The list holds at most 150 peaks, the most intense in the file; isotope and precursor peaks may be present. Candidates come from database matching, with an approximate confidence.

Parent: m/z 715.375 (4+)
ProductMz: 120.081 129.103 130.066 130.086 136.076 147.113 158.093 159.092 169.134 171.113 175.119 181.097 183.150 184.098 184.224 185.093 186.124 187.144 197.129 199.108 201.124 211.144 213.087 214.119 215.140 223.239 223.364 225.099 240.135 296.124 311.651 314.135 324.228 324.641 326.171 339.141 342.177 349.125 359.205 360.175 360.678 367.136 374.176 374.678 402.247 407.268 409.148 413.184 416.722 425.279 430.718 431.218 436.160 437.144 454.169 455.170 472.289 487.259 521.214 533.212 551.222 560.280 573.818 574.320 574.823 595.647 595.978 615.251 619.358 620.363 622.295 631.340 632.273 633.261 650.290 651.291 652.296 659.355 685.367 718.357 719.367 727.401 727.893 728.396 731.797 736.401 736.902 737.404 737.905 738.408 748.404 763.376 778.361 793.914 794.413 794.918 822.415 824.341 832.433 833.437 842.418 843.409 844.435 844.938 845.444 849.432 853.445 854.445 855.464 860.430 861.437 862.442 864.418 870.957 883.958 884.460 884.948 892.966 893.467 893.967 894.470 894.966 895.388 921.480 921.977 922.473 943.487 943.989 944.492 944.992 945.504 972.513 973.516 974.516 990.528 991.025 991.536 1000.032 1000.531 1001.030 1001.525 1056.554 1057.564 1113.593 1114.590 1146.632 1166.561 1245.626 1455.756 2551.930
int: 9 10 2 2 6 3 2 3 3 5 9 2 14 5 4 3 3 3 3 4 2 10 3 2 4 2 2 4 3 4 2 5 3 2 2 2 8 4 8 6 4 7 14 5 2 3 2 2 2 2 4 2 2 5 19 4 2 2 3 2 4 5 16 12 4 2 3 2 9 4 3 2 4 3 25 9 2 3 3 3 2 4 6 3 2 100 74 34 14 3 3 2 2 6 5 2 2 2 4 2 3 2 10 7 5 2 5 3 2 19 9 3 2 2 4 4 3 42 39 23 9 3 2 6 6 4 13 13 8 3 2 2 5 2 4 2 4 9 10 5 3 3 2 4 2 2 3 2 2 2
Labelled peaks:
| m/z | ion |
|---|---|
| 120.081 | immonium F |
| 158.093 | y1-NH3 |
| 169.134 | PV-CO internal |
| 171.113 | TP-CO internal |
| 175.119 | y1 |
| 181.097 | TP-H2O internal |
| 183.150 | PI-CO internal |
| 185.093 | SP internal |
| 187.144 | IT-CO internal |
| 197.129 | PV internal |
| 199.108 | TP internal |
| 211.144 | PI internal |
| 213.087 | DP internal |
| 215.140 | IT internal |
| 225.099 | HS internal |
| 296.124 | PTD-H2O internal |
| 314.135 | PTD internal |
| 324.228 | PII internal |
| 326.171 | DPI internal |
| 339.141 | a3 |
| 342.177 | y3-NH3 |
| 349.125 | b3-H2O |
| 359.205 | y3 |
| 367.136 | b3 |
| 374.176 | b7++ |
| 374.678 | b7++ isotope |
| 407.268 | PVPI internal |
| 425.279 | PIIT internal |
| 430.718 | b8++ |
| 431.218 | b8++ isotope |
| 436.160 | b4-H2O |
| 437.144 | b4-NH3 |
| 454.169 | b4 |
| 455.170 | b4 isotope |
| 472.289 | y4 |
| 487.259 | b9++ |
| 533.212 | b5-H2O |
| 551.222 | b5 |
| 573.818 | y9++ |
| 574.320 | y9++ isotope |
| 574.823 | y9++ 2nd isotope |
| 595.647 | y15+++ |
| 595.978 | y15+++ isotope |
| 619.358 | y5 |
| 620.363 | y5 isotope |
| 622.295 | a6 |
| 633.261 | b6-NH3 |
| 650.290 | b6 |
| 651.291 | b6 isotope |
| 652.296 | b6 2nd isotope |
| 727.401 | y12-H2O++ |
| 727.893 | y12-NH3++ |
| 728.396 | y12-NH3++ isotope |
| 736.401 | y12++ |
| 736.902 | y12++ isotope |
| 737.404 | y12++ 2nd isotope |
| 737.905 | y12++ 3rd isotope |
| 748.404 | y6 |
| 793.914 | y13++ |
| 794.413 | y13++ isotope |
| 794.918 | y13++ 2nd isotope |
| 832.433 | a8 |
| 833.437 | a8 isotope |
| 842.418 | b8-H2O |
| 843.409 | b8-NH3 |
| 844.435 | y14++ |
| 844.938 | y14++ isotope |
| 845.444 | y14++ 2nd isotope |
| 860.430 | b8 |
| 861.437 | b8 isotope |
| 862.442 | b8 2nd isotope |
| 883.958 | y15-H2O++ |
| 884.460 | y15-H2O++ isotope |
| 892.966 | y15++ |
| 893.467 | y15++ isotope |
| 893.967 | y15++ 2nd isotope |
| 894.470 | y15++ 3rd isotope |
| 943.487 | y16++ |
| 943.989 | y16++ isotope |
| 944.492 | y16++ 2nd isotope |
| 944.992 | y16++ 3rd isotope |
| 972.513 | y8-H2O |
| 973.516 | b9 |
| 974.516 | b9 isotope |
| 990.528 | y8 |
| 991.536 | y8 isotope |
| 1000.032 | y17++ |
| 1000.531 | y17++ isotope |
| 1001.030 | y17++ 2nd isotope |
| 1001.525 | y17++ 3rd isotope |
| 1146.632 | y9 |
ID: DNHSPVPIITPTDPIDREIEFLPSR
How sure: 0.99
Modified residues: none | Molecular formula: C127H200N34O41 | Calculated mass: 2857.4610 Da | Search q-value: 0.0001 | Species: Homo sapiens | Neutral mass: 2857.471 Da

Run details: The sample originates from Homo sapiens. Cleavage enzyme: trypsin. Measured on Q Exactive HF (HCD).